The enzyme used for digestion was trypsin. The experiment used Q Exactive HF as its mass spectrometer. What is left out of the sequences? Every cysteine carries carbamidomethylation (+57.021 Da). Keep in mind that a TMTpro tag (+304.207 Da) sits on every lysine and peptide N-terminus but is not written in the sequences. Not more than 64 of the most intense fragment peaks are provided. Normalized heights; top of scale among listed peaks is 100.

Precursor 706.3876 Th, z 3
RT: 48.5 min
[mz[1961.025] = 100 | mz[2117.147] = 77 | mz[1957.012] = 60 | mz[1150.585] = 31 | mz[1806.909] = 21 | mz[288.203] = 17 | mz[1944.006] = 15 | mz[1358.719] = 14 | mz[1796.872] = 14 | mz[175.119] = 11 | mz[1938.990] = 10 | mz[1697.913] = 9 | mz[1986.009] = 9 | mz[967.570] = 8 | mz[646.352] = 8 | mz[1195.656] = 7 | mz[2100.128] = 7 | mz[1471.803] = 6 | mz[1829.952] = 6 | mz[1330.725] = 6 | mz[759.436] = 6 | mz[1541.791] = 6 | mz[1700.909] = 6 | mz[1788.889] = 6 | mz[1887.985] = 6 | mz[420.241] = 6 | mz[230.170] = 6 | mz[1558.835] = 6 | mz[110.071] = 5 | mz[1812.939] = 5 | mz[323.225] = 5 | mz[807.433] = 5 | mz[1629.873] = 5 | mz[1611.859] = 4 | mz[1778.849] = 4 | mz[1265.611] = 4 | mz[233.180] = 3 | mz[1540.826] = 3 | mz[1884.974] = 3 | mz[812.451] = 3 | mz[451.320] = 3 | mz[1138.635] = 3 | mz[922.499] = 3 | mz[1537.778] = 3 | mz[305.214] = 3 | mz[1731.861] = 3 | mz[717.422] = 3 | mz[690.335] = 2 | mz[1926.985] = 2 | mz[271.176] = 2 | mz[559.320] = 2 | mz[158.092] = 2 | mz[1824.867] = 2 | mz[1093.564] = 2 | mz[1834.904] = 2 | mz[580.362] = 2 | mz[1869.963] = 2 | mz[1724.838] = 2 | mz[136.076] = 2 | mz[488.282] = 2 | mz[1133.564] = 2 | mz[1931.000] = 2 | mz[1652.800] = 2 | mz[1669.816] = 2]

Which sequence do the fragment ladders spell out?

Precursor m/z = 706.3876, charge = 3+, neutral mass = 2116.141 Da.

y ladder, read from the C-terminal end, beginning with water plus a proton (19.018):
y1 175.119: +156.101 = R
y2 288.203: +113.084 = L/I
y4 488.282: +200.079 = a gap that could be A + E
y5 559.320: +71.038 = A
y6 646.352: +87.032 = S
y7 759.436: +113.084 = L/I
y8 922.499: +163.063 = Y
y10 1093.564: +171.065 = a gap that could be G + N
y11 1150.585: +57.021 = G
y12 1265.611: +115.026 = D
y13 1697.913: +432.302 = K(+304.21)
Beyond the last y ion, up to the whole peptide (MH+): 419.24 = D with the terminal +304.21

b series (read from the N-terminus; start 1.007, a proton):
b1 420.241: +419.234 = D with the terminal +304.21
b3 967.570: +547.329 = a gap that could be D + K(+304.21)
b5 1138.635: +171.065 = a gap that could be G + N
b6 1195.656: +57.021 = G
b7 1358.719: +163.063 = Y
b8 1471.803: +113.084 = L/I
b9 1558.835: +87.032 = S
b10 1629.873: +71.038 = A
b11 1700.909: +71.036 = A
b12 1829.952: +129.043 = E
MH+ minus water minus the last b ion: 269.19 = a gap that could be L/I + R

Joining the ladders at b 1138.635 and y 1093.564: 114.04 = N

For the matched peptide, DKDGNGYISAAELR, the calculated mass is 2116.141 Da. These steps cannot tell L from I.

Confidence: confident
Peak labels: y1 (175.119) | y2 (288.203) | y4 (488.282) | y5 (559.320) | y6 (646.352) | y7 (759.436) | y8 (922.499) | y10 (1093.564) | y11 (1150.585) | y12 (1265.611) | y13 (1697.913) | b1 (420.241) | b3 (967.570) | b5 (1138.635) | b6 (1195.656) | b7 (1358.719) | b8 (1471.803) | b9 (1558.835) | b10 (1629.873) | b11 (1700.909) | b12 (1829.952) | y1-NH3 (158.092) | y2-NH3 (271.176) | y11-NH3 (1133.564) | b9-H2O (1540.826) | b10-H2O (1611.859) | b12-NH3 (1812.939) | a7 (1330.725) | p (2117.147) | imm(Y) (136.076) | tag ion (305.214)